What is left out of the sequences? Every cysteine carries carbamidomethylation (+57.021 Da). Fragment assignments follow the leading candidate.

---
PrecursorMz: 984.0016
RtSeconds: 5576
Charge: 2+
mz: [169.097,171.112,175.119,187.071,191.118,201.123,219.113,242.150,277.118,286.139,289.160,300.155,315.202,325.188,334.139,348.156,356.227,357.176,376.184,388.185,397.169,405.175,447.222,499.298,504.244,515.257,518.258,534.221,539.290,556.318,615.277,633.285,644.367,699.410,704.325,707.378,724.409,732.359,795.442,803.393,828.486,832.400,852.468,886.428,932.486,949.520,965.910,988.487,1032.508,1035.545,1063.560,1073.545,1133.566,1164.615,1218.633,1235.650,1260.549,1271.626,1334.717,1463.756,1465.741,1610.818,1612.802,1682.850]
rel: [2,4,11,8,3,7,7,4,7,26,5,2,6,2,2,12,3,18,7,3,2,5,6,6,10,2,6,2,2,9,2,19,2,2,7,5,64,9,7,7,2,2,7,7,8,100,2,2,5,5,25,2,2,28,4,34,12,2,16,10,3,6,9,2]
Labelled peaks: y1 at 175.119 | y2 at 289.160 | y4 at 499.298 | y5 at 556.318 | y7 at 724.409 | y8 at 795.442 | y9 at 852.468 | y10 at 949.520 | y11 at 1063.560 | y12 at 1164.615 | y13 at 1235.650 | y14 at 1334.717 | y15 at 1463.756 | y16 at 1610.818 | b2 at 187.071 | b3 at 286.139 | b4 at 357.176 | b5 at 504.244 | b6 at 633.285 | b7 at 732.359 | b8 at 803.393 | y5-NH3 at 539.290 | y7-NH3 at 707.378 | y10-NH3 at 932.486 | y13-NH3 at 1218.633 | b6-H2O at 615.277 | b9-H2O at 886.428 | int(AP) at 169.097 | int(AV) at 171.112 | int(AF-CO) at 191.118 | int(AF) at 219.113 | int(AVA) at 242.150 | int(FE) at 277.118 | int(EVA) at 300.155 | int(PLN) at 325.188 | int(AFE) at 348.156 | int(FEV) at 376.184 | int(VAFE) at 447.222
Assignment: DAVAFEVATNPGAPAGPLNR, probability 0.99
Modified residues: none; Elemental formula: C86H135N25O28; Monoisotopic mass: 1965.9908 Da; Error: -1.1 ppm; Matched intensity: 83%; Taxon: Ruegeria pomeroyi; Measured neutral mass: 1965.989 Da; Stretches of unproven order: D1-A2, P14-A15, P17-L18

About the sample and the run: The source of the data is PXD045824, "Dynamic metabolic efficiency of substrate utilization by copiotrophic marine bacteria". Species listed for the study: Alteromonas macleodii and Ruegeria pomeroyi DSS-3. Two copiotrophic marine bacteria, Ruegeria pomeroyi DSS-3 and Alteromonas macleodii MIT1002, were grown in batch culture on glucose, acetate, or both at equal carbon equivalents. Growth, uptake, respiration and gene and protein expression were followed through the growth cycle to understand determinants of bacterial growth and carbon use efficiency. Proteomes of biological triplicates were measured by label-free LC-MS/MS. Conditions of this sample: strain: DSS-3; material: cells; medium: acetate. Cleavage enzyme: trypsin. Instrument: Orbitrap Fusion.